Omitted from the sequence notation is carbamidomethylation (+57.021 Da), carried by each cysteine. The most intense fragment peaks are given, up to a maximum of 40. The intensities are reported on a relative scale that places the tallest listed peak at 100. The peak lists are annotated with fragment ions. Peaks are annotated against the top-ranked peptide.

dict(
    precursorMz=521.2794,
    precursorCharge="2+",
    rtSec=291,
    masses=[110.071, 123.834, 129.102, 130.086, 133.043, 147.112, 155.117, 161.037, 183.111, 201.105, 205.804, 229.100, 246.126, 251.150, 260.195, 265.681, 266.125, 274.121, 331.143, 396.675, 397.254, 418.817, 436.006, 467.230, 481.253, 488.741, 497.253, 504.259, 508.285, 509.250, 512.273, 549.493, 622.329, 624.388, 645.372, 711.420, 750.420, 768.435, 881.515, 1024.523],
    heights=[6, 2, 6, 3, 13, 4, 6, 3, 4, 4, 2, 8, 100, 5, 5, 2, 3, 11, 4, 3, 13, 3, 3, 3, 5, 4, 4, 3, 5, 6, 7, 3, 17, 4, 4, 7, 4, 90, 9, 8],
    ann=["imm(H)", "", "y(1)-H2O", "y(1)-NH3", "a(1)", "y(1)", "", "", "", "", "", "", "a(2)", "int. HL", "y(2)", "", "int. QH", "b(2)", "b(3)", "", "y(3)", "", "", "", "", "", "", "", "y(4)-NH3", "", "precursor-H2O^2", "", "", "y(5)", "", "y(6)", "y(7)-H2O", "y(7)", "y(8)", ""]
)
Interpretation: CLGSVQHLK (possible) or CIGSVQHLK (possible)
I/L variants: identical fragment masses.
Measured neutral mass: 1040.544 Da

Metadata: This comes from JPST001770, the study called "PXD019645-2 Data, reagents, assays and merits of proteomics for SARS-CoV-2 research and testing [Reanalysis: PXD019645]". Protein cleavage by trypsin. The experiment used Orbitrap Fusion Lumos as its mass spectrometer.